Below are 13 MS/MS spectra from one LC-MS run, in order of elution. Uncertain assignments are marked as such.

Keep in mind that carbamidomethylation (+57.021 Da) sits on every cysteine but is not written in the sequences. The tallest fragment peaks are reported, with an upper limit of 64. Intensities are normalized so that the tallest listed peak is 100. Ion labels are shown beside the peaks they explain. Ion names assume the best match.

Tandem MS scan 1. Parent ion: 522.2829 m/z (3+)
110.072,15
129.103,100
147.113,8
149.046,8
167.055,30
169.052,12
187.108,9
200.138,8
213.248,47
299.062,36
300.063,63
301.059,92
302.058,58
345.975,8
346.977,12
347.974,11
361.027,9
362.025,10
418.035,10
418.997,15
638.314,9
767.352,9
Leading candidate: unassigned

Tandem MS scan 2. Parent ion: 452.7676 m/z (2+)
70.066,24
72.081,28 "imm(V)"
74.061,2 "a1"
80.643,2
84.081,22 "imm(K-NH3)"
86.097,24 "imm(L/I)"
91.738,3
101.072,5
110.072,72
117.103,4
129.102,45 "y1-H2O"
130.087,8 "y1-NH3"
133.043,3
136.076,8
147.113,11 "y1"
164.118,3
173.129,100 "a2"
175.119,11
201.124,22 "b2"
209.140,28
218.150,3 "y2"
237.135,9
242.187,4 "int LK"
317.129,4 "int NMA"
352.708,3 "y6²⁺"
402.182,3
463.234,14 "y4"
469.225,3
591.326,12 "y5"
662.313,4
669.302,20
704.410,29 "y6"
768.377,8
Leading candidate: TVLKNMAK
Chance of being right: 90%
Lower-ranked matches: none close

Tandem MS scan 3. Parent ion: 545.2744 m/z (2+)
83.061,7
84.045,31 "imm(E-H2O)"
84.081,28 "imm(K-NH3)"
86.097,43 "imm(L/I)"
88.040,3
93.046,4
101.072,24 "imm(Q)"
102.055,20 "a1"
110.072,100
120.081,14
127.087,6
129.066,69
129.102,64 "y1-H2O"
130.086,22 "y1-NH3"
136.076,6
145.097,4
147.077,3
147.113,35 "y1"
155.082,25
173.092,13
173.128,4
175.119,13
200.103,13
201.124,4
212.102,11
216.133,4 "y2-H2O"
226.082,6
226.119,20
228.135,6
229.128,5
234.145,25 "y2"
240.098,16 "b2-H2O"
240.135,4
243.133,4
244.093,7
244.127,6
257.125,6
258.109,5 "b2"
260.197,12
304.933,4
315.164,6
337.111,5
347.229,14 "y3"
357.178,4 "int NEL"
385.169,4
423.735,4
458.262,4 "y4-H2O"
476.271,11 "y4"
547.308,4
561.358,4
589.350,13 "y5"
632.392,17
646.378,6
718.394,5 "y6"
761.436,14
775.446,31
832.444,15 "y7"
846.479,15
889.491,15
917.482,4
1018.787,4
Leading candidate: EQNELELSK
Chance of being right: 99%
Lower-ranked matches: none close
Likely interfering peptide: GAAGAEATTVLK (2+), giving b2 (129.066); b3 (200.103); b4 (257.125); y2 (260.197); y5 (561.358); y7 (761.436)

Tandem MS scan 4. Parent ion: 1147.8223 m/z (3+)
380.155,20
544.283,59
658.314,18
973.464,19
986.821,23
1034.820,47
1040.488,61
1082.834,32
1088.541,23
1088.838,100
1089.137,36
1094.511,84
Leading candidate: none found

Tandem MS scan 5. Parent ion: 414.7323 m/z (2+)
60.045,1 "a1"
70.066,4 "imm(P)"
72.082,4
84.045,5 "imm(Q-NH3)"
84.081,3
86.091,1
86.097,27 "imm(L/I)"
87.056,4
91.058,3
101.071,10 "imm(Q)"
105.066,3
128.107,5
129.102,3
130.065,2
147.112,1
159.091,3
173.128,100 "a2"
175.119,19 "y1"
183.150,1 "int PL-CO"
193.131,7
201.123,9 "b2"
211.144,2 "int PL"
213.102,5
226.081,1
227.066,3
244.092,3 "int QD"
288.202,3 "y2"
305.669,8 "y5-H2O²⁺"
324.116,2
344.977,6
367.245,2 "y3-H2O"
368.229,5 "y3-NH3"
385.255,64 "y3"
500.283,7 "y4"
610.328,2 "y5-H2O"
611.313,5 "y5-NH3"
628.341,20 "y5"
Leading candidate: SIQDPLR
Chance of being right: 90%
Lower-ranked matches: none close

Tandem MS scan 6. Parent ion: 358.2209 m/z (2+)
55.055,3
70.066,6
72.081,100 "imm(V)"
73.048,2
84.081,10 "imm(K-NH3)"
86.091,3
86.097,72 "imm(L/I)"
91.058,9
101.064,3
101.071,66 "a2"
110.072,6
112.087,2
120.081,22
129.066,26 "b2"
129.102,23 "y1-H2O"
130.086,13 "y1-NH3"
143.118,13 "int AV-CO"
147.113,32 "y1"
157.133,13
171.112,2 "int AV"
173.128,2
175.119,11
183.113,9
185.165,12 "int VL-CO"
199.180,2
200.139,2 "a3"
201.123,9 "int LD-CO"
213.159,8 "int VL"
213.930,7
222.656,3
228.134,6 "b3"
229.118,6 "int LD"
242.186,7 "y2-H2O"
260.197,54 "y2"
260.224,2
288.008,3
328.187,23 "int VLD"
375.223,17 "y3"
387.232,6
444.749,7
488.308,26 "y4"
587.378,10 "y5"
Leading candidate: GAVLDIK
Chance of being right: 85%
Lower-ranked matches: none close

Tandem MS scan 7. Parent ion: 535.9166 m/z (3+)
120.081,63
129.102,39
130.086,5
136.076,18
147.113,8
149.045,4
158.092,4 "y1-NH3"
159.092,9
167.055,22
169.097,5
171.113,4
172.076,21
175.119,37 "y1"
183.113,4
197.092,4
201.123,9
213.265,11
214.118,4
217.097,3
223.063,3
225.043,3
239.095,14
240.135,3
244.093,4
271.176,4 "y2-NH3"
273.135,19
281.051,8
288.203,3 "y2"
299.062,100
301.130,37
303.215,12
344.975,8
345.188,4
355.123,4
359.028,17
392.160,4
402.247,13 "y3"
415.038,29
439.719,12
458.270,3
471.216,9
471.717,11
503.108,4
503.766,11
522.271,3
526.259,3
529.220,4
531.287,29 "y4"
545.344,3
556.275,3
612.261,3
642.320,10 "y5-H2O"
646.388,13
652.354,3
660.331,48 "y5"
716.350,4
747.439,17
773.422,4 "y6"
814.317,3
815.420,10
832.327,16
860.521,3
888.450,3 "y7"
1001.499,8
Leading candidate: CANVLCDLEENLR
Chance of being right: 95%
Lower-ranked matches: none close

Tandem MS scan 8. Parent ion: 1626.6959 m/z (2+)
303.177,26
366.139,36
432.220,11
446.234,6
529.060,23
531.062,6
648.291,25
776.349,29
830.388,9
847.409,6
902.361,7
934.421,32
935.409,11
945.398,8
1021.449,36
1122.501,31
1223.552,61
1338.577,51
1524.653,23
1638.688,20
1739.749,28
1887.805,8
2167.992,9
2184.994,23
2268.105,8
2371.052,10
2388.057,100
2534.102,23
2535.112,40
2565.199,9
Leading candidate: no reliable match

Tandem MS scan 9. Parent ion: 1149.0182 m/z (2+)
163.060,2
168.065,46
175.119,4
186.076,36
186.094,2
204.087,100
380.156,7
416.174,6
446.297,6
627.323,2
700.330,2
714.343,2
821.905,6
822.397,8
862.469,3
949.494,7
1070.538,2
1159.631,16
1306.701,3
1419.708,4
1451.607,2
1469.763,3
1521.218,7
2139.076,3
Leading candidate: unassigned

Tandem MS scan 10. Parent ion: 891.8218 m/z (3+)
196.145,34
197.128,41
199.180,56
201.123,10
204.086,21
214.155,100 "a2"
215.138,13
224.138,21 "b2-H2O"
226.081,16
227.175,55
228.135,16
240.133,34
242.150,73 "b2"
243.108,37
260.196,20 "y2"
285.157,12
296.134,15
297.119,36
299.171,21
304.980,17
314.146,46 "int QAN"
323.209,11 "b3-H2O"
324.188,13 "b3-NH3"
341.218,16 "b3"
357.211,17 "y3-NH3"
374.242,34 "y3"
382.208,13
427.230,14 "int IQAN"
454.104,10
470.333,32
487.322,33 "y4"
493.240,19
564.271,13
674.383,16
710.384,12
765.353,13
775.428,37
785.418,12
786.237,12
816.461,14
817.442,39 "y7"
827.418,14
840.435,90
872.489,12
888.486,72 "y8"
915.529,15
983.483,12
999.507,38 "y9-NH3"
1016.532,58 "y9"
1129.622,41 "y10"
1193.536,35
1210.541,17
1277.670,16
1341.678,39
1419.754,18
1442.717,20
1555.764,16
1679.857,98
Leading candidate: QIVVEKVEKEGASFIQANTDINIK
Chance of being right: 90%
Lower-ranked matches: none close

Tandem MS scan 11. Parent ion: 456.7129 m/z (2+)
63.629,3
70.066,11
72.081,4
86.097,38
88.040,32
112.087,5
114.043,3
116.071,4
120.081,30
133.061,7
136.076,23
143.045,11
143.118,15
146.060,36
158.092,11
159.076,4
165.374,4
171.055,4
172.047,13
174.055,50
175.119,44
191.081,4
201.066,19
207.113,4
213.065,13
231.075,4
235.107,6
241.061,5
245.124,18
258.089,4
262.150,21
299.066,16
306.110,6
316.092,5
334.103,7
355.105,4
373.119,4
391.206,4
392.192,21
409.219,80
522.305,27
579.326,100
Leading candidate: not identified

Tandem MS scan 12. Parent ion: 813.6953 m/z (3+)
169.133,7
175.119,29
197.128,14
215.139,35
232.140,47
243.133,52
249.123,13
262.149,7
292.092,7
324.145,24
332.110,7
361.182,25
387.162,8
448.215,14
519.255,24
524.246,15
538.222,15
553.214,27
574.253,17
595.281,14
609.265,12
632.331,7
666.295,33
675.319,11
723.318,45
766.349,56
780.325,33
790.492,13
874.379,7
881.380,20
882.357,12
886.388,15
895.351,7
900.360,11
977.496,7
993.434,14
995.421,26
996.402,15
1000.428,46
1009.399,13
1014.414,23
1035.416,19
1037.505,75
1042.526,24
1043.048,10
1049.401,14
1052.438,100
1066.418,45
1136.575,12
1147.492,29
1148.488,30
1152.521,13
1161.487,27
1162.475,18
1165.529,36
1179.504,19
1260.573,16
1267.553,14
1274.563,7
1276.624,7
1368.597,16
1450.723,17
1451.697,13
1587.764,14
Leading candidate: no confident match

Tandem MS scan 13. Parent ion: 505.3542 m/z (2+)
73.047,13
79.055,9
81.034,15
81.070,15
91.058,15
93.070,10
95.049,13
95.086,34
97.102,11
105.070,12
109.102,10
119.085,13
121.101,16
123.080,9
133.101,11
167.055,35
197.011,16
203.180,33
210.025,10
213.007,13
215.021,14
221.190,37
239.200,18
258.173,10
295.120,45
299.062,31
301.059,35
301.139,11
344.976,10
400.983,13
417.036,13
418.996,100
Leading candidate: none found

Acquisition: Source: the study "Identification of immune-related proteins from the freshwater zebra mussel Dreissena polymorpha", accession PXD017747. The origin of the sample is Dreissena polymorpha. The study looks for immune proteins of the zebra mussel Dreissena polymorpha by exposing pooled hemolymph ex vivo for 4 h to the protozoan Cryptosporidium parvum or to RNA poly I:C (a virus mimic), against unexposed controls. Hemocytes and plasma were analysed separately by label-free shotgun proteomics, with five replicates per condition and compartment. Proteolytic enzyme: trypsin. Spectra were acquired on Q Exactive HF.